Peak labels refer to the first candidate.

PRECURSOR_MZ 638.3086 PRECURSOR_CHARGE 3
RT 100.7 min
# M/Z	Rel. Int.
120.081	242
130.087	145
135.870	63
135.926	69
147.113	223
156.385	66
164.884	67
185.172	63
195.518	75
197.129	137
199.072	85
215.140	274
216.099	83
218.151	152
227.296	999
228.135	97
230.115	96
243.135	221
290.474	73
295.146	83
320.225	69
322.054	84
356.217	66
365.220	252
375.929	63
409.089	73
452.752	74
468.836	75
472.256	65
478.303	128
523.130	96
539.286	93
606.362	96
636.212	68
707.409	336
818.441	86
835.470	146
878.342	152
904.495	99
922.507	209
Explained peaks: 147.113 y1+ +K; 218.151 y2+ +A; 365.220 y3+ +F; 478.303 y4+ +I; 606.362 y5+ +Q; 707.409 y6+ +T; 835.470 y7+ +Q; 922.507 y8+ +S; 243.135 b2+ +EL; 356.217 b3+ +L; 878.342 b8+; 130.087 y1-NH3+; 818.441 y7-NH3+; 904.495 y8-H2O+; 452.752 y8-H2O++; 539.286 b5-H2O+; 215.140 a2+; 216.099 internal SQ; 228.135 internal LN; 230.115 internal QT; 322.054 internal C[+45.9877]GD; 409.089 internal SC[+45.9877]GD; 120.081 immonium F
First choice: ELLNSC[+45.9877]GDLSQTQIFAK (99%)
Mods: methylthio (MMTS) blocking on C6; Chemical formula: C81H133N21O28S2; Calculated mass: 1911.9070 Da; Error: -1.6 ppm; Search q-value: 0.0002; Observed mass: 1911.904 Da; Order not fixed by the main ion series: E1-L2, N4-D8

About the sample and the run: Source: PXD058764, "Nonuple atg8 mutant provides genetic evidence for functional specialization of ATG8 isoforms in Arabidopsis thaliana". Sampled organism(s): Arabidopsis thaliana. Sample details: strain: Col-0; material: seedlings, 7-day-old; extract: streptavidin pull-down of biotinylated proteins, on-bead trypsin digest. Proteolytic enzyme: trypsin. The instrument was Orbitrap Exploris 480, and the fragmentation method was HCD.